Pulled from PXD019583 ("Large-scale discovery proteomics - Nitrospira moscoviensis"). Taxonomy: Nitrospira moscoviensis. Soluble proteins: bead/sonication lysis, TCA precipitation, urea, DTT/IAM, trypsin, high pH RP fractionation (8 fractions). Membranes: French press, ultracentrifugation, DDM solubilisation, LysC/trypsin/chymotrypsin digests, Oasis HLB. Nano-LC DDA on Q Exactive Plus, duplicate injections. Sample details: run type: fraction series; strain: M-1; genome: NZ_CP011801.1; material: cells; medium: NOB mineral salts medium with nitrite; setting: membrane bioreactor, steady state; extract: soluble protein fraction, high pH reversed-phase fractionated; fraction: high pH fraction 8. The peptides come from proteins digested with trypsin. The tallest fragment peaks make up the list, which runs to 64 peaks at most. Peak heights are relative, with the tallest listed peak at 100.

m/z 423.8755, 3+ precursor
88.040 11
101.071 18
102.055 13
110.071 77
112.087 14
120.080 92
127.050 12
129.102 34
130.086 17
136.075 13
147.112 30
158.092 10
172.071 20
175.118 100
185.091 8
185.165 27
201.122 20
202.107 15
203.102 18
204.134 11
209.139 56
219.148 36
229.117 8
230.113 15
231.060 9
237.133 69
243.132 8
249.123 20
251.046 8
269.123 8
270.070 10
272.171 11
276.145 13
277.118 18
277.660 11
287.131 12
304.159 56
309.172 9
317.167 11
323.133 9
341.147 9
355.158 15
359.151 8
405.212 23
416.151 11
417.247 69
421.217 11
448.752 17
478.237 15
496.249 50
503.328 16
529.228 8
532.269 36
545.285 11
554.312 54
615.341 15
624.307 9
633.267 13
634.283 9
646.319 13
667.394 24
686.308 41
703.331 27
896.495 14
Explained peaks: y1 +R (175.118) | y2 +E (304.159) | y3 +L (417.247) | y4 +D (532.269) | y5 +N (646.319) | y6 +G (703.331) | b2 +HV (237.133) | b5 +TTG (496.249) | b7 +AG (624.307) | y1-NH3 (158.092) | y2-NH3 (287.131) | y6-NH3 (686.308) | b4-H2O (421.217) | b5-H2O (478.237) | a2 (209.139) | int(GN) (172.071) | int(TT-H2O) (185.091) | int(VT) (201.122) | int(TT) (203.102) | int(DL) (229.117) | int(TGA) (230.113) | int(LE) (243.132) | imm D (88.040) | imm E (102.055) | imm H (110.071) | imm R-NH3 (112.087)
Ranked matches:
  HVTTGAGNDLER | 0.99
Molecular formula: C51H84N18O20
Precursor mass error: -4.9 ppm
Bond coverage: 8 of 11
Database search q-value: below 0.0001
From protein: ATP-dependent zinc metalloprotease FtsH (ftsH, A0A0K2GB75)
Location: 484-495
Organism: Nitrospira moscoviensis
Observed mass: 1268.605 Da
Stretches of unproven order: H1-V2, T3-G5